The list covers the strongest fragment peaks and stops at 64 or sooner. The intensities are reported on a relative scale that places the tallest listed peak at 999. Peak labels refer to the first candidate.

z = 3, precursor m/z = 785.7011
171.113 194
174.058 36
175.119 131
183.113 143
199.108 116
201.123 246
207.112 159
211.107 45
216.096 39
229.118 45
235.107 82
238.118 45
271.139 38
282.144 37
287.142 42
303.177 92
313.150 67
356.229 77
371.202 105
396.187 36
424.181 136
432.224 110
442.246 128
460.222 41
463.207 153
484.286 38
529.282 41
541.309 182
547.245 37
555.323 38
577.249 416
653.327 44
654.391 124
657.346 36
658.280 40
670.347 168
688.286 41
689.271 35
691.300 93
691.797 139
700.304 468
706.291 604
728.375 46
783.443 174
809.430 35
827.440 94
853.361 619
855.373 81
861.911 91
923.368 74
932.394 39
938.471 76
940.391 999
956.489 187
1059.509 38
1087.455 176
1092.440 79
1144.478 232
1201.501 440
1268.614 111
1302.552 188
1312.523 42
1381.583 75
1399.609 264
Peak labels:
ion	m/z
int. AV	171.11
b1	174.06
y1	175.12
int. PT	199.11
int. VE-CO	201.12
int. FS-CO	207.11
int. VE-H2O	211.11
int. TGG	216.10
int. VE	229.12
int. FS	235.11
b2	287.14
y2	303.18
int. PTGG	313.15
int. LK[GG]	356.23
int. K[GG]Q	371.20
int. PTGGF	460.22
y3	463.21
int. LK[GG]Q	484.29
b3	529.28
int. K[GG]QAV	541.31
int. LK[GG]QA	555.32
y4	577.25
b4	657.35
y5-H2O	688.29
y5-NH3	689.27
y12-H2O^2+	691.30
y12-NH3^2+	691.80
y12^2+	700.30
y5	706.29
b5	728.38
b6-H2O	809.43
b6	827.44
y6	853.36
y7-NH3	923.37
b7-H2O	938.47
y7	940.39
b7	956.49
y8	1087.46
y9	1144.48
y10	1201.50
b11	1268.61
y11	1302.55
y12-H2O	1381.58
y12	1399.61
Suggested sequence: [Acetyl]-MLK[GG]QAVEPTGGFSFENC[Carbamidomethyl]QR
Certainty: very high, 99%
Competing matches: -
Cleavages seen: 18 of 18 | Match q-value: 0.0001 | Source protein: Proteasome subunit beta type-10 (Psmb10, O35955) | Position in protein: 1-19 | Taxon: Mus musculus | Observed mass: 2354.081 Da

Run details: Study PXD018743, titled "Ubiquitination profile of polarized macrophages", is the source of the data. The sample was taken from Mus musculus. Conditions of this sample: material: macrophages; treatment: lipopolysaccharide; extract: K-ε-GG ubiquitin remnant peptide enrichment. Proteolysis was carried out with trypsin. MS instrument: Q Exactive | fragmentation: HCD.